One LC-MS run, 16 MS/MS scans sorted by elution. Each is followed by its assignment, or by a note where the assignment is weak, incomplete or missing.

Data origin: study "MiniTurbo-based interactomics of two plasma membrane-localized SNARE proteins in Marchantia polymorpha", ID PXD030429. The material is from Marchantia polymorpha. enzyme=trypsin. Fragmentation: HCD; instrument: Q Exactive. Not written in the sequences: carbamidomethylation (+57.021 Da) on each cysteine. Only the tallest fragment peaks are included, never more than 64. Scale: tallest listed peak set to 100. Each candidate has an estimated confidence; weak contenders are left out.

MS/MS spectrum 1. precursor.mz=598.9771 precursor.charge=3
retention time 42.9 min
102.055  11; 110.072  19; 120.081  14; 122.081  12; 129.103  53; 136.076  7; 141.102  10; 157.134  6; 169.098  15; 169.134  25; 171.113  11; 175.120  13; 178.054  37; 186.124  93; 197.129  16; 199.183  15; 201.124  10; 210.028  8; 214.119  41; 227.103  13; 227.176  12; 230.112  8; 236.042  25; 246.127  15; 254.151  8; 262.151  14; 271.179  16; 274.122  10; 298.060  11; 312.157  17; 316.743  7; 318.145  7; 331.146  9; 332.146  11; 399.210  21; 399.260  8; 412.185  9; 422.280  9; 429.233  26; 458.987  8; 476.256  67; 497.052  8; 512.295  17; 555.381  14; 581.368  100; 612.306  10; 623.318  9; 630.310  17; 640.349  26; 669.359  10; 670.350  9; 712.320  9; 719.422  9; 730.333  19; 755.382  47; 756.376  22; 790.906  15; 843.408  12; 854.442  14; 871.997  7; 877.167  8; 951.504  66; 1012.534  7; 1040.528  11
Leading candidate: NVDGKESIPVDQLHSR picked at isotope +1 (confident, 99%)
Monoisotopic mass: 1792.9068 Da
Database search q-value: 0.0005
Residues the ladder does not order: N1-V2, D3-S7
Assigned peaks:
Imm-E: 102.055
Imm-H: 110.072
PV-28 internal: 169.134
y1: 175.120
a2: 186.124
PV internal: 197.129
SI internal: 201.124
b2: 214.119
y2: 262.151
PVD internal: 312.157
y3: 399.210
y8(2+): 476.256
y4: 512.295
y5-17: 623.318
y5: 640.349
b7-18: 712.320
b7: 730.333
y6: 755.382
y14(2+): 790.906
y7: 854.442
y8: 951.504

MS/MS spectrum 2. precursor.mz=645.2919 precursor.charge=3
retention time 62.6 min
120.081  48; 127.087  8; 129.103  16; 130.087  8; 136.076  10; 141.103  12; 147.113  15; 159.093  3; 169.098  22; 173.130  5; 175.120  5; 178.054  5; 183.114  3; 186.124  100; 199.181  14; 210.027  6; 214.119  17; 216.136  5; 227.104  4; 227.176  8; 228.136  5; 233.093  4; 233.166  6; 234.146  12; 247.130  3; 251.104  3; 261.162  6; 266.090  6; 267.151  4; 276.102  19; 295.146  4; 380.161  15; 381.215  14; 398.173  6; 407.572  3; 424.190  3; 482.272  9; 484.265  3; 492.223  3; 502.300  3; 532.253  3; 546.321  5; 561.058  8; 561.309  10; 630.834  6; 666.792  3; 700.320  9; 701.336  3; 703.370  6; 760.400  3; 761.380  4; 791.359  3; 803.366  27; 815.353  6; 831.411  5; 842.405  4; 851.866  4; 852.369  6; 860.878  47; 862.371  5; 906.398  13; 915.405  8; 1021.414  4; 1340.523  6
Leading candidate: NVDGYRPTTDN[Deamidated]GFDFSK (fairly confident, 90%)
Monoisotopic mass: 1932.8490 Da
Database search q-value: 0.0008
Source protein: Alkaline/neutral invertase (AXG93_2528s2080, A0A176WNW2)
Location: 23-39
Residues the ladder does not order: N1-V2, G4-D10, N11-D14
Assigned peaks:
Imm-F: 120.081
y1-18: 129.103
y1-17: 130.087
Imm-Y: 136.076
y1: 147.113
a2: 186.124
b2: 214.119
y2-18: 216.136
y2: 234.146
y3: 381.215
DGYR internal: 492.223
y14(2+): 803.366
y7: 815.353
y15-18(2+): 851.866
y15-17(2+): 852.369
y15(2+): 860.878

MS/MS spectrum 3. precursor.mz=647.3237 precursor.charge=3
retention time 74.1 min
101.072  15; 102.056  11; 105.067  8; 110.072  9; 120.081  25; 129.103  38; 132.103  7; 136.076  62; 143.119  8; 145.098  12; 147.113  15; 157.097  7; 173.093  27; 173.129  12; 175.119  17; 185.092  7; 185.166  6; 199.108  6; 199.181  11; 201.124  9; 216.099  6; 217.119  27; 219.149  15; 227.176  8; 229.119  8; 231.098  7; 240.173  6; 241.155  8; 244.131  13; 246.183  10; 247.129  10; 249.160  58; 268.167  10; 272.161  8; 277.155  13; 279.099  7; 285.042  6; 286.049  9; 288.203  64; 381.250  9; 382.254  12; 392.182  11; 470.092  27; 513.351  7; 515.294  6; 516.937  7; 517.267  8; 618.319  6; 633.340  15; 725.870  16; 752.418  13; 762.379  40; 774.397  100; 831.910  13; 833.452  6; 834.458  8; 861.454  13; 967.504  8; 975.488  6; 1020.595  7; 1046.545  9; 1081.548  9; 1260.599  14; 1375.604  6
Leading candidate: LYDPGSGALYIDDRDLR picked at isotope +1 (fairly confident, 85%) or other (doubtful, 15%)
Monoisotopic mass: 1937.9483 Da
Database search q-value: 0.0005
Residues the ladder does not order: L1-Y2, G5-D15
Assigned peaks:
Imm-Y: 136.076
y1: 175.119
SGA internal: 216.099
a2: 249.160
b2: 277.155
y2: 288.203
b3: 392.182
y13(2+): 725.870
y14(2+): 774.397
y15(2+): 831.910

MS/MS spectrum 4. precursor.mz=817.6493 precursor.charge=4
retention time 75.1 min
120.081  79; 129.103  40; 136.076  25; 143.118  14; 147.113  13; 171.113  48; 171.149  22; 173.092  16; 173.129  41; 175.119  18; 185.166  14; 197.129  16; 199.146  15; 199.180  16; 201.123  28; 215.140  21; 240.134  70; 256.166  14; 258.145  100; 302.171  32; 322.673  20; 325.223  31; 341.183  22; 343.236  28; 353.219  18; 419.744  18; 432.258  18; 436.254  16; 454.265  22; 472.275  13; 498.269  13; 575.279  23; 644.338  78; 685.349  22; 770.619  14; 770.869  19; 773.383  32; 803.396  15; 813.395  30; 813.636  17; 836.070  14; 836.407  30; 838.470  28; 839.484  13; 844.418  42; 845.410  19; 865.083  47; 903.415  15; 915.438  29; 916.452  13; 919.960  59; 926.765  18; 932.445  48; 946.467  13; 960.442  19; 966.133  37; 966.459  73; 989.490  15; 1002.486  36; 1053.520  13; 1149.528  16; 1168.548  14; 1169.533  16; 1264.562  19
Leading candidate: LGSLTSDSGLDDQSGTKGALVDFSAAEPDREK picked at isotope +1 (confident, 99%)
Monoisotopic mass: 3265.5586 Da
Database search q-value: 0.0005
Residues the ladder does not order: L1-G2, G9-L10, S14-V21, P28-D29, R30-E31
Assigned peaks:
Imm-F: 120.081
y1-18: 129.103
a2: 143.118
y1: 147.113
b2: 171.113
SL-28 internal: 173.129
LT-18 internal: 197.129
SL internal: 201.123
LT internal: 215.140
b3-18: 240.134
b3: 258.145
SLT internal: 302.171
y5(2+): 322.673
b4-18: 353.219
y3: 432.258
b5-18: 454.265
b5: 472.275
y10(2+): 575.279
y5: 644.338
y6: 773.383
y24(3+): 836.070
y24(3+) isotope: 836.407
y7: 844.418
y25(3+): 865.083
y26(3+): 903.415
y8: 915.438
y27(3+): 932.445
y28(3+): 966.133
y28(3+) isotope: 966.459
y19(2+): 989.490
y9: 1002.486
y20(2+): 1053.520
y22(2+): 1168.548
y11: 1264.562

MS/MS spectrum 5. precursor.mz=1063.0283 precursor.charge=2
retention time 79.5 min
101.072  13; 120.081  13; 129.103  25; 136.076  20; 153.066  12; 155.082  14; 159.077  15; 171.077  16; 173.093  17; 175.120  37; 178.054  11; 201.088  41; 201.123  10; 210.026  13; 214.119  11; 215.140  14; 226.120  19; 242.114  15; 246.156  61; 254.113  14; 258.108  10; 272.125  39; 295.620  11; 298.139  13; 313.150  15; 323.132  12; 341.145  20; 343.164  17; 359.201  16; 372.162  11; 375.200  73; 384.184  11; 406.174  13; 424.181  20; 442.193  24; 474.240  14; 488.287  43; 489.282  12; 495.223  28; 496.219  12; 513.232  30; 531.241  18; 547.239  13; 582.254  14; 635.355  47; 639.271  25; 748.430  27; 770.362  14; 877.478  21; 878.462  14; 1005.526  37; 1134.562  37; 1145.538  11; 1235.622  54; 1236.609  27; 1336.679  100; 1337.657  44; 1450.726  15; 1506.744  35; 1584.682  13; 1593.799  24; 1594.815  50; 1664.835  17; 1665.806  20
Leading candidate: EAASTASGLTTEQELFIEAR picked at isotope +1 (confident, 99%)
Monoisotopic mass: 2123.0382 Da
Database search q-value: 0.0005
Residues the ladder does not order: E1-A2, S4-T5, S7-L9
Assigned peaks:
Imm-Q: 101.072
Imm-F: 120.081
AS internal: 159.077
a2: 173.093
y1: 175.120
b2: 201.088
LT internal: 215.140
y2: 246.156
b3-18: 254.113
EQ internal: 258.108
b3: 272.125
b4-18: 341.145
y3: 375.200
b5-18: 442.193
y4: 488.287
b6-18: 513.232
b6: 531.241
y5: 635.355
y6: 748.430
b9-18: 770.362
y7: 877.478
y8: 1005.526
y9: 1134.562
y10: 1235.622
y11: 1336.679
y14: 1593.799
y14 isotope: 1594.815
y15: 1664.835

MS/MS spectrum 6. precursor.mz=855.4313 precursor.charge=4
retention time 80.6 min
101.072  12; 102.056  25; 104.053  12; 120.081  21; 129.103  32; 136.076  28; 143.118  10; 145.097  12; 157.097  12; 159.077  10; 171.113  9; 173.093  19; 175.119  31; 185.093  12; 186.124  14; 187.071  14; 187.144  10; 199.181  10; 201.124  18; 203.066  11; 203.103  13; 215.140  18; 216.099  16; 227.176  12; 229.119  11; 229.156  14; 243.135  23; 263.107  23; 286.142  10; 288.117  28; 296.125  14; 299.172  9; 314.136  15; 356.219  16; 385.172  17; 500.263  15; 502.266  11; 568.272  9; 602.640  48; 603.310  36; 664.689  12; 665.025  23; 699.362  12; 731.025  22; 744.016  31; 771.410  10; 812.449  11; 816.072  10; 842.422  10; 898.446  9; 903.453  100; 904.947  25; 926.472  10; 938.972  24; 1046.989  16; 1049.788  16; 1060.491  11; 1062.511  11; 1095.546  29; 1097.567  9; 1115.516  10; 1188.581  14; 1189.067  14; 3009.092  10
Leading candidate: TADIGQIIMVGEPSEAPPEGPEYKHGLTPPMR picked at isotope +1 (fairly confident, 90%)
Monoisotopic mass: 3416.6745 Da
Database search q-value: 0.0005
Residues the ladder does not order: T1-A2, I4-I7, M9-V10, G11-E12, S14-E15, P17-H25, G26-T28, P29-M31
Assigned peaks:
Imm-Q: 101.072
Imm-E: 102.056
Imm-M: 104.053
Imm-Y: 136.076
a2: 145.097
b2: 173.093
y1: 175.119
DIG internal: 286.142
b3: 288.117
EPS-18 internal: 296.125
IGQ internal: 299.172
EPS internal: 314.136
PSEA internal: 385.172
y4: 500.263
b6-18: 568.272
y16(3+): 602.640
b7: 699.362
y7: 771.410
b8: 812.449
y16(2+): 903.453
b9-17: 926.472
y17(2+): 938.972
y19(2+): 1046.989
y20(2+): 1095.546
y22(2+): 1188.581

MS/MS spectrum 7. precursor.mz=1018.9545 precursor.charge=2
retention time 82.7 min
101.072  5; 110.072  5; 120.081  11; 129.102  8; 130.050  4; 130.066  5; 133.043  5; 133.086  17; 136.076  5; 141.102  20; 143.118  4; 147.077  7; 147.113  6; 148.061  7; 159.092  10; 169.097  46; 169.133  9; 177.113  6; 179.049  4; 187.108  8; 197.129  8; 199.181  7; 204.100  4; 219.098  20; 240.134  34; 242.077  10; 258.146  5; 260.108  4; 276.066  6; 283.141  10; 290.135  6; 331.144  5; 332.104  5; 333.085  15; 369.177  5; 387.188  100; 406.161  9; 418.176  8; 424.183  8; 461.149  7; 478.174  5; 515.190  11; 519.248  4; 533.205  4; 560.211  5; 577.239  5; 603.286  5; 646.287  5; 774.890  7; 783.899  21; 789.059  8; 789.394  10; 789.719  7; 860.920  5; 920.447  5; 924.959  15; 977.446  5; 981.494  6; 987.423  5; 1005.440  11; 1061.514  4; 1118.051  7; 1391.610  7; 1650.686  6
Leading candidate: DCGLSLPGPHVDESWPAAE (fairly confident, 90%)
Monoisotopic mass: 2035.8946 Da
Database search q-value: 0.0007
Source protein: C-CAP/cofactor C-like domain-containing protein (AXG93_613s1030, A0A176VNS2)
Location: 170-188
Residues the ladder does not order: D1-C2, L4-S5, P7-W15
Assigned peaks:
Imm-H: 110.072
y1-18: 130.050
Imm-C(cam): 133.043
y1: 148.061
Imm-W: 159.092
y2: 219.098
PAA internal: 240.134
GLS internal: 258.146
b2: 276.066
y3: 290.135
CGL internal: 331.144
b3: 333.085
y4-18: 369.177
y4: 387.188
CGLS internal: 418.176
b5-18: 515.190
b5: 533.205
PGPHVD internal: 603.286
b6: 646.287

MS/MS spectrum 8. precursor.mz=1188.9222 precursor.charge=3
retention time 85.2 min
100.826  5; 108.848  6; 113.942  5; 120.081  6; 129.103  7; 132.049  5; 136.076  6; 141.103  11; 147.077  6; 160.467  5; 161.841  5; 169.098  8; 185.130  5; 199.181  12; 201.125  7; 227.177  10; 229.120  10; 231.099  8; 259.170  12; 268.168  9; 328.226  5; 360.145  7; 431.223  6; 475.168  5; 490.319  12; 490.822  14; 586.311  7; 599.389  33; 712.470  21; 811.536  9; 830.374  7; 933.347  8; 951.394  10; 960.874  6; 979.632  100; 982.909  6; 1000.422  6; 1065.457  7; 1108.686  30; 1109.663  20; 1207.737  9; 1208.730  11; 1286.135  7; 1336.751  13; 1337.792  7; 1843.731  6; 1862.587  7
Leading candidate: IITEEDEYATTEKEDSGSEVEVEPAVLPLTLR picked at isotope +2 (fairly confident, 90%)
Monoisotopic mass: 3561.7461 Da
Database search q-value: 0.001
Residues the ladder does not order: D6-E7, Y8-E21, P24-A25, P28-R32
Assigned peaks:
Imm-Y: 136.076
PA-28 internal: 141.103
PA internal: 169.098
a2: 199.181
EV-28 internal: 201.125
b2: 227.177
EV internal: 229.120
TE internal: 231.099
PAV internal: 268.168
b3: 328.226
TEED internal: 475.168
y9(2+): 490.319
y9(2+) isotope: 490.822
b5: 586.311
y5: 599.389
y6: 712.470
y7: 811.536
b7: 830.374
y9: 979.632
y10: 1108.686
y11: 1207.737
y11 isotope: 1208.730

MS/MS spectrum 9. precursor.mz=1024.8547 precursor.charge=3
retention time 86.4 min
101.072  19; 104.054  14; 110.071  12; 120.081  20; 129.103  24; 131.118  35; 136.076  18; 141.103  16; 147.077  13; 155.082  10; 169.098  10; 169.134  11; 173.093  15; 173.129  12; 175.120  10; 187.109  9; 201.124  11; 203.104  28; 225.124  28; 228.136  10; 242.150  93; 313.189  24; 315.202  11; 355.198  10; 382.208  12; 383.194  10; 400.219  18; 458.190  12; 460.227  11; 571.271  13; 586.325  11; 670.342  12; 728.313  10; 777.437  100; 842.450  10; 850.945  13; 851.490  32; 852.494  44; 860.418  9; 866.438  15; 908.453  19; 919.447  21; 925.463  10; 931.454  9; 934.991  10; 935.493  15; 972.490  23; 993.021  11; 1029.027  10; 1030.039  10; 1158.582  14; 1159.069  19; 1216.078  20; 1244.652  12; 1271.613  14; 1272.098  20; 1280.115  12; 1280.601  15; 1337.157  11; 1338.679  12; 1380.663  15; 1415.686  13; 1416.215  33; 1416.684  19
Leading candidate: LQASLQDMQLQVQAASDSLIQEREQNK picked at isotope +1 (fairly confident, 85%) or other (doubtful, 15%)
Monoisotopic mass: 3070.5353 Da
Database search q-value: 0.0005
Source protein: Uncharacterized protein (AXG93_4225s1010, A0A176WRP2)
Location: 1017-1043
Residues the ladder does not order: L1-Q2, M8-Q9, V12-D17, S18-I20, Q21-K27
Assigned peaks:
Imm-Q: 101.072
Imm-M: 104.054
y1-18: 129.103
b2-17: 225.124
b2: 242.150
b3: 313.189
b4-18: 382.208
b4-17: 383.194
b4: 400.219
y16(2+): 908.453
y7: 931.454
y17(2+): 972.490
y18(2+): 1029.027
y20(2+): 1158.582
y21(2+): 1216.078
y10: 1244.652
y22-17(2+): 1271.613
y22(2+): 1280.115
b12-17: 1338.679
y25(2+): 1415.686

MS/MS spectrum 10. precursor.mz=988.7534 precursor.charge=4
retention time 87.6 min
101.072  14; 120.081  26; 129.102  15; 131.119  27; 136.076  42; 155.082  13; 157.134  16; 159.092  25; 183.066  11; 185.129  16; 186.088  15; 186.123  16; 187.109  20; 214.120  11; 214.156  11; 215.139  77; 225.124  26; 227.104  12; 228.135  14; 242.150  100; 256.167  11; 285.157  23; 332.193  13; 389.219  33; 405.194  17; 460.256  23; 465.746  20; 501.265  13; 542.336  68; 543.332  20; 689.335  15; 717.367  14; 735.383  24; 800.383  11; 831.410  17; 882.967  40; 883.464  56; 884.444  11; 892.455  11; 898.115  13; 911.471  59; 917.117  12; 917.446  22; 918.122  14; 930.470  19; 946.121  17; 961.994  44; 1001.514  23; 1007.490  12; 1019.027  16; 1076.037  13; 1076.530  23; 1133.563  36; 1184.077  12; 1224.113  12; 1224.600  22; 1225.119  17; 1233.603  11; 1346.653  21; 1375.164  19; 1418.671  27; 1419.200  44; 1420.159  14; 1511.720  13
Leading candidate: IQFAWANVAISGPETVDDLTGPPTPGKSDEAKDPIQGK picked at isotope +2 (confident, 99%)
Monoisotopic mass: 3948.9745 Da
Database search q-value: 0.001
Residues the ladder does not order: I1-Q2, W5-A6, P13-E14, T15-V16, D18-L19, P22-T24, P25-D33, P34-I35, Q36-K38
Assigned peaks:
Imm-Q: 101.072
Imm-F: 120.081
y1-18: 129.102
GP internal: 155.082
AI-28 internal: 157.134
Imm-W: 159.092
AI internal: 185.129
y2-18: 186.123
y2-17: 187.109
a2: 214.156
LT internal: 215.139
b2-17: 225.124
b2: 242.150
y3: 332.193
b3: 389.219
b4: 460.256
y5: 542.336
b6: 717.367
y14(2+): 735.383
b7: 831.410
y17(2+): 882.967
y17(2+) isotope: 883.464
y26(3+): 898.115
y18(2+): 911.471
y27(3+): 917.117
y27(3+) isotope: 917.446
b8: 930.470
y28(3+): 946.121
y19(2+): 961.994
b9: 1001.514
y30(3+): 1007.490
y21(2+): 1076.037
y21(2+) isotope: 1076.530
y22(2+): 1133.563
y24-18(2+): 1224.600
y24-17(2+): 1225.119
y24(2+): 1233.603
y26(2+): 1346.653
y27(2+): 1375.164
y28(2+): 1418.671

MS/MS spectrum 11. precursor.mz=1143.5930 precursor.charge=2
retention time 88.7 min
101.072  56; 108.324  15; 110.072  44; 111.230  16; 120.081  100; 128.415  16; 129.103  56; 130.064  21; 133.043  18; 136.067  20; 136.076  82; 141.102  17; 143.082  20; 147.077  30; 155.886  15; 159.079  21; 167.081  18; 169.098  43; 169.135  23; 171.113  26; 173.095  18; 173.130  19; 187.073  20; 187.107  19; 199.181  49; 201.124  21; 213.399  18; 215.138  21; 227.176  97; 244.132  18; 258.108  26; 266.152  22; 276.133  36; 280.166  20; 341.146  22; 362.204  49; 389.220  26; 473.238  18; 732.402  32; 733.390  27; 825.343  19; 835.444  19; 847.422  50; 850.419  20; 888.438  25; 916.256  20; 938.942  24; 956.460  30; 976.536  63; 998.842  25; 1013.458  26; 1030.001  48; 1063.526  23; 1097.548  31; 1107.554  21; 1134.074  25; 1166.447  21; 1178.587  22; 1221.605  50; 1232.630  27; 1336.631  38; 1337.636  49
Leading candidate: ILFQEGFIDNFIDNKQNTK picked at isotope +2 (leaning, 80%) or other (doubtful, 20%)
Assigned peaks:
Imm-Q: 101.072
Imm-F: 120.081
y1-18: 129.103
a2: 199.181
b2: 227.176
y3: 362.204
LFQ internal: 389.220
y4-17: 473.238
y6: 732.402
b7: 835.444
y7: 847.422
b9: 1063.526
p-17(2+): 1134.074
y10: 1221.605
y11: 1336.631
y11 isotope: 1337.636

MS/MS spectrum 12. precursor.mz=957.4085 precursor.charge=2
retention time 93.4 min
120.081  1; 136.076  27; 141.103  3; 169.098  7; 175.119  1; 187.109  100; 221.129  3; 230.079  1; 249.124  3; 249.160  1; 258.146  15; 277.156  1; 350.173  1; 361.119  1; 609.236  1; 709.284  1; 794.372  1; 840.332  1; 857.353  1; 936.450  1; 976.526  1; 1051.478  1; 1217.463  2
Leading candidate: TFTFDNMMNDYYIAPA (fairly confident, 90%)
Monoisotopic mass: 1912.8012 Da
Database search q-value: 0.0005
Residues the ladder does not order: T1-F2, F4-M7, M8-D10, Y11-I13, P15-A16
Assigned peaks:
Imm-F: 120.081
Imm-Y: 136.076
y2-18: 169.098
y2: 187.109
a2: 221.129
DN internal: 230.079
b2: 249.124
YI-28 internal: 249.160
y3: 258.146
YI internal: 277.156
b3: 350.173
DNM internal: 361.119
b6-17: 709.284
y7-18: 794.372
b7-17: 840.332
b7: 857.353
b10: 1217.463

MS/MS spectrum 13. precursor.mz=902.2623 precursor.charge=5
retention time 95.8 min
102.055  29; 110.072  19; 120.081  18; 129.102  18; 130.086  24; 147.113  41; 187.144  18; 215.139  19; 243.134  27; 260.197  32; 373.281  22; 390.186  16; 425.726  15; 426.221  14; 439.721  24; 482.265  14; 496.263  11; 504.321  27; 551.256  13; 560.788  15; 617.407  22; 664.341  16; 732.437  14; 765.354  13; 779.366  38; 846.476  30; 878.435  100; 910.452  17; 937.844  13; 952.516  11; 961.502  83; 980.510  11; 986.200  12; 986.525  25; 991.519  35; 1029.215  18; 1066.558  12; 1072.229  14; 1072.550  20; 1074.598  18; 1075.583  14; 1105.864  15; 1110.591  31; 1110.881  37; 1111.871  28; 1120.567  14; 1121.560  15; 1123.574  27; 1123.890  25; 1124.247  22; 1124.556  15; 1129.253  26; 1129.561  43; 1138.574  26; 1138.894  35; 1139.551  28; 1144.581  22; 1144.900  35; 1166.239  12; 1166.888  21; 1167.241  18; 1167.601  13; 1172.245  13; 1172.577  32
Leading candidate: VHPKDHYNHCLLTVQGYKPKEFAAQIN[Deamidated]LNVNNM[Oxidation]WGILK (doubtful, 20%) or VHPKDHYN[Deamidated]HCLLTVQGYKPKEFAAQINLNVNNM[Oxidation]WGILK (doubtful, 15%) or VHPKDHYNHCLLTVQGYKPKEFAAQINLN[Deamidated]VNNM[Oxidation]WGILK (doubtful, 10%) or VHPKDHYNHCLLTVQGYKPKEFAAQ[Deamidated]INLNVNNM[Oxidation]WGILK (doubtful, 5%) or other (tentative, 50%)
Assigned peaks, assuming the first:
Imm-E: 102.055
Imm-H: 110.072
Imm-F: 120.081
y1-18: 129.102
y1-17: 130.086
y1: 147.113
y3(2+): 187.144
y2: 260.197
y3: 373.281
y8(2+): 496.263
y8: 991.519
y19(2+): 1110.591
b19(2+): 1144.581

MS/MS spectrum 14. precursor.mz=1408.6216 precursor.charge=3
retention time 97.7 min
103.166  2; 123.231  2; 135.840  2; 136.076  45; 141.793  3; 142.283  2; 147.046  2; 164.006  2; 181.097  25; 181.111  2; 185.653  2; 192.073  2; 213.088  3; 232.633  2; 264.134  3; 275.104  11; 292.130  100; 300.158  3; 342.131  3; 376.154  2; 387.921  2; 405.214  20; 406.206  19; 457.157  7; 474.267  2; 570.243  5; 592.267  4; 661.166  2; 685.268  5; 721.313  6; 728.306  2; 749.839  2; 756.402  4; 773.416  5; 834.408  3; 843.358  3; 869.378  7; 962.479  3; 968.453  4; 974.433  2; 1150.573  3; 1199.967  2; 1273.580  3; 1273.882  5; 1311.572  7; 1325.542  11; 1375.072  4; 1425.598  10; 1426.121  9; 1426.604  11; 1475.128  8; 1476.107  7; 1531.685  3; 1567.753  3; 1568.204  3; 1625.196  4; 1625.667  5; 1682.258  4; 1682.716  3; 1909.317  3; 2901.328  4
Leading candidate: YQLPDEDLDALVTVSSDEDLENMMEEYDKLEADGSSR picked at isotope +2 (fairly confident, 90%)
Monoisotopic mass: 4220.8413 Da
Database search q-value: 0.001
Source protein: RAF-like serine/threonine-protein kinase PRAF (PRAF, A0A2R6XIK6)
Location: 223-259
Residues the ladder does not order: Y1-Q2, P4-L8, D9-A10, S15-M24, E25-D28, A32-D33, G34-R37
Assigned peaks:
Imm-Y: 136.076
PD internal: 213.088
a2: 264.134
b2-17: 275.104
b2: 292.130
LDA internal: 300.158
PDE internal: 342.131
b3: 405.214
y4: 406.206
PDED internal: 457.157
PDEDL internal: 570.243
y6: 592.267
PDEDLD internal: 685.268
y7: 721.313
y13(2+): 749.839
y8: 834.408
b7-18: 843.358
y9: 962.479
b8: 974.433
b11: 1273.580
y23(2+): 1325.542
y24(2+): 1375.072
y25(2+): 1425.598
y26(2+): 1475.128
y27(2+): 1531.685
y34(2+): 1909.317

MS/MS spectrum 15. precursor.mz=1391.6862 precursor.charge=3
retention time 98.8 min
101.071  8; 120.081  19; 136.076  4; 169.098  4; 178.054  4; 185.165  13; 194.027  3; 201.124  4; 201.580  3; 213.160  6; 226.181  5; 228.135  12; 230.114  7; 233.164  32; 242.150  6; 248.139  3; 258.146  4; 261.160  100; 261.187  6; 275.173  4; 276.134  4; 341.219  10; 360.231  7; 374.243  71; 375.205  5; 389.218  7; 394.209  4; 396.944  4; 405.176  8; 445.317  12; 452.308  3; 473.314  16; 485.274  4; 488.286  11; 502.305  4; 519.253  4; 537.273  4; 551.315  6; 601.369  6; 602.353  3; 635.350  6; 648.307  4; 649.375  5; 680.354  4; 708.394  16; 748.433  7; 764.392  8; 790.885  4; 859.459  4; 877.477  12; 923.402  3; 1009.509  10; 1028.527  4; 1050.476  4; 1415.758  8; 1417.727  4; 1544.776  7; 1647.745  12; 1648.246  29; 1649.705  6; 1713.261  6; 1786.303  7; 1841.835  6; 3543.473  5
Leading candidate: LFLVQFEPEYAMEDFGRNPDIDEPPVLSLEEYLQK picked at isotope +2 (leaning, 75%) or LFLVQFEPEYAMEDFGRN[Deamidated]PDIDEPPVLSLEEYLQK picked at isotope +1 (doubtful, 15%)
Assigned peaks, assuming the first:
Imm-Q: 101.071
Imm-F: 120.081
Imm-Y: 136.076
LV-28 internal: 185.165
LS internal: 201.124
LV internal: 213.160
VQ internal: 228.135
a2: 233.164
LQ internal: 242.150
QF-28 internal: 248.139
y2-17: 258.146
b2: 261.160
y2: 275.173
QF internal: 276.134
LVQ internal: 341.219
b3: 374.243
QFE internal: 405.176
a4: 445.317
b4: 473.314
FLVQ internal: 488.286
y4: 551.315
b5: 601.369
y5: 680.354
y12(2+): 708.394
b6: 748.433
y13-17(2+): 764.392
b7-18: 859.459
b7: 877.477
y8: 1009.509
y12: 1415.758
b15-18: 1841.835

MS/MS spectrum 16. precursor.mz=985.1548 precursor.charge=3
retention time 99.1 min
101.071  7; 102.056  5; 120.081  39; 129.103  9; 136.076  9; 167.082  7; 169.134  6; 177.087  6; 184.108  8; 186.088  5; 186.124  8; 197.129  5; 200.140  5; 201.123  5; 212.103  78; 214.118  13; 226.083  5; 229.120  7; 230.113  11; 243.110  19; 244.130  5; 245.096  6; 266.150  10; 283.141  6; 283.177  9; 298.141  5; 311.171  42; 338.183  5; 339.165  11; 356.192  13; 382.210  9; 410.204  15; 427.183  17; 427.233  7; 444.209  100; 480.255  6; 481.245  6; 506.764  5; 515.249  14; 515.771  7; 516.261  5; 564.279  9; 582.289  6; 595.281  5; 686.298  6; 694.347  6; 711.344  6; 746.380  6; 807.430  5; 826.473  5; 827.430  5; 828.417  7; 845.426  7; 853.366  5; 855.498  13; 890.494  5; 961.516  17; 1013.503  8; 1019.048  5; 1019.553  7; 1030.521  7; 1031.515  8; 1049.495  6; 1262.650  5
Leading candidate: HISSVNNCANSRYIVTSRSLEYLNR (doubtful, 25%) or VPQGTM[Oxidation]LEYKYFVEAGGADEFSVDRK picked at isotope +1 (doubtful, 15%) or other (tentative, 60%)
Assigned peaks, assuming the first:
Imm-E: 102.056
Imm-Y: 136.076
b3: 338.183
y5-17(2+): 339.165
y5: 694.347
y6: 807.430
b18(2+): 1030.521